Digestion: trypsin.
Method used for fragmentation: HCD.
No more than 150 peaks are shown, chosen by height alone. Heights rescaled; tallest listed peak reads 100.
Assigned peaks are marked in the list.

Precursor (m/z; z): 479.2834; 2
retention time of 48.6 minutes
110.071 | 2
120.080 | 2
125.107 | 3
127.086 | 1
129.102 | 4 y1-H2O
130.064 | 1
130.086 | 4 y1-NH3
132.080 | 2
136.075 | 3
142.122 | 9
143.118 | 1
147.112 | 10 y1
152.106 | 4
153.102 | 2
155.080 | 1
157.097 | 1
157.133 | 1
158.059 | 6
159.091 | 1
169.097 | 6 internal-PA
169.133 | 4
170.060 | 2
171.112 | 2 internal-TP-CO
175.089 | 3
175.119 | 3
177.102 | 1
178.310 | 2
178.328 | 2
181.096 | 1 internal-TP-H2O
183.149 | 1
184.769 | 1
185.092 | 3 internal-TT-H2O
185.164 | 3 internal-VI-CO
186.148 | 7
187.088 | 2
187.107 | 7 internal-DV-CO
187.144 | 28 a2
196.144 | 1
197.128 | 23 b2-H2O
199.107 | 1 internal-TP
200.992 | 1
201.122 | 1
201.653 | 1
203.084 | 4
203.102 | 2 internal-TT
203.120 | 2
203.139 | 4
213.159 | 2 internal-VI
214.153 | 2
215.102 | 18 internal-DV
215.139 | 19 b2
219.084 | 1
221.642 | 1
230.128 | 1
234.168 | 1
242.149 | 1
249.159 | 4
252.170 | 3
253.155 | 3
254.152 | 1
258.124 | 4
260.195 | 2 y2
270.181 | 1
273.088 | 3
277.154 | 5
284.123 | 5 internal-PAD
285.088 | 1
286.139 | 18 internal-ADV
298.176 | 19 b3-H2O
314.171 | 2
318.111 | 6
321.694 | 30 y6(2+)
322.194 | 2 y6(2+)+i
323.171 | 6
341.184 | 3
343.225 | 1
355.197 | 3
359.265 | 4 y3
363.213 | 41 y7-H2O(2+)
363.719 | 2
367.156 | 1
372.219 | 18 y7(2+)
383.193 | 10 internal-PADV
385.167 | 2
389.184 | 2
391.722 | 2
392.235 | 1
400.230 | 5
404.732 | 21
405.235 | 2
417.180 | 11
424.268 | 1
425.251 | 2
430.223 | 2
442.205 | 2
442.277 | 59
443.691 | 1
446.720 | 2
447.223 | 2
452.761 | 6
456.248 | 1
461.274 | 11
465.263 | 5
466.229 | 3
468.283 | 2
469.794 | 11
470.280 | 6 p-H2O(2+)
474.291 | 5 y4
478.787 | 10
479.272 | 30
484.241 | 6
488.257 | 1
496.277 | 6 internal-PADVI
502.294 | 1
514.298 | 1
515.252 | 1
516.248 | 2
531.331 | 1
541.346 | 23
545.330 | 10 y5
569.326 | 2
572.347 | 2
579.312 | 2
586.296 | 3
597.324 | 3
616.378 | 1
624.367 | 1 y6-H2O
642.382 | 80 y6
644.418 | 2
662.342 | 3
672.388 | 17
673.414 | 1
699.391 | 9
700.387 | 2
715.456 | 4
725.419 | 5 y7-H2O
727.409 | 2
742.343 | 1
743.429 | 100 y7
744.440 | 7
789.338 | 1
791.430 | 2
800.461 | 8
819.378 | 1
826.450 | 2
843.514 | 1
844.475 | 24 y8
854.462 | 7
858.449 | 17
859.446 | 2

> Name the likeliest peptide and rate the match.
{"LTTPADVIK": 0.99}

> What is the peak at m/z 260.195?
The peak at m/z 260.195 is assigned to y2, which represents the last 2 residues (IK), charge 1+.